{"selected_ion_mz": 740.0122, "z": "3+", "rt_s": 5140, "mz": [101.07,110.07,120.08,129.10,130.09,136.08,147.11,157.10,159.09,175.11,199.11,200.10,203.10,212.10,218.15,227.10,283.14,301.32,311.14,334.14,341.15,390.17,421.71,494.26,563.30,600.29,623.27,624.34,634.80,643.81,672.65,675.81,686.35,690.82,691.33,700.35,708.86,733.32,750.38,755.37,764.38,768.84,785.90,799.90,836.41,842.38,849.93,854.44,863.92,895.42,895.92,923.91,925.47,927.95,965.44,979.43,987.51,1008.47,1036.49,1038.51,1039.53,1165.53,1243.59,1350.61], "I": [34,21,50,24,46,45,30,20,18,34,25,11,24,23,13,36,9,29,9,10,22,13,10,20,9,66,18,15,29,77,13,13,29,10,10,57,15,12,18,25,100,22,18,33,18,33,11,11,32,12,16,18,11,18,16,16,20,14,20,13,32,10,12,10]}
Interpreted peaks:
immonium Q: 101.07
immonium H: 110.07
immonium F: 120.08
y1-H2O: 129.10
y1-NH3: 130.09
immonium Y: 136.08
y1: 147.11
a2: 175.11
b2: 203.10
y2: 218.15
int(PEY): 390.17
y6: 624.34
y18+++: 672.65
y13++: 690.82
b6: 691.33
y7: 755.37
y8: 854.44
y16++: 895.42
y16++ isotope: 895.92
y9: 925.47
y18++: 1008.47
y12: 1243.59
Top candidate: TTPEYVFHCQSAVMSATFAK, probability 99%
Chemical formula: C99H148N24O30S2
Precursor mass error: -3.9 ppm
Matched intensity: 32%
From protein: Cytoplasmic dynein 1 intermediate chain 2 (Dync1i2, O88487)
Residues: 297-316
Observed mass: 2217.015 Da

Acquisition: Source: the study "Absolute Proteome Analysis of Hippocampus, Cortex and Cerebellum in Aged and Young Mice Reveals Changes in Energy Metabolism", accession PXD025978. Origin (species): Mus musculus. Sample details: strain: C57BL/10J; extract: SDS lysate, MED FASP LysC and trypsin digest. Enzyme: trypsin. The instrument in this experiment was Q Exactive HF; ions were fragmented by HCD.